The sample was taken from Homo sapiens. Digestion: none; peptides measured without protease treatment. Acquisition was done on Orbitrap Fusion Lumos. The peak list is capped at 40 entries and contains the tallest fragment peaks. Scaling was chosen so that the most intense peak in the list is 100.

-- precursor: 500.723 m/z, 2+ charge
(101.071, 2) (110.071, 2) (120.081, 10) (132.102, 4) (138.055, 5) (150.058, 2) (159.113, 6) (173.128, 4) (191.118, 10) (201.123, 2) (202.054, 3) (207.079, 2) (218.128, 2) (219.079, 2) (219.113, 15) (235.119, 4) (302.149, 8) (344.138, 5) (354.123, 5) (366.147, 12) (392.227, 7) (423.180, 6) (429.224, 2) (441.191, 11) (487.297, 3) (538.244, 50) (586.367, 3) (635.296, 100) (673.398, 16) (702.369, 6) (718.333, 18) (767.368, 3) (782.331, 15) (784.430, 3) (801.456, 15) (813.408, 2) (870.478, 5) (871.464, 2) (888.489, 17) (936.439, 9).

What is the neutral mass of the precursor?
999.431 Da, found by subtracting 1.00728 from the m/z and multiplying the difference by 2.

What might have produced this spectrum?
FAM[Oxidation]PPPHGM
Confidence: 0.99

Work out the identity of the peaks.
110.071: imm(H), 120.081: imm(F), 150.058: y1+, 191.118: a2+, 207.079: y2+, 219.079: internal AM[Oxidation], 219.113: b2+, 235.119: internal PH, 302.149: b3-CH4SO+, 344.138: y3+, 366.147: b3+, 423.180: y4-H2O+, 429.224: internal PPPH, 441.191: y4+, 538.244: y5+, 635.296: y6+, 718.333: y7-CH4SO+, 782.331: y7+

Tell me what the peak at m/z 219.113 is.
m/z 219.113 is due to b2+, that is, the first 2 residues (FA), charge 1+.

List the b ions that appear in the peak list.
b2 and b3.

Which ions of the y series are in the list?
y1, y2, y3, y4, y5, y6 and y7.

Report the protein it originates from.
SR-related and CTD-associated factor 4 (SCAF4, O95104), residues 897 to 905.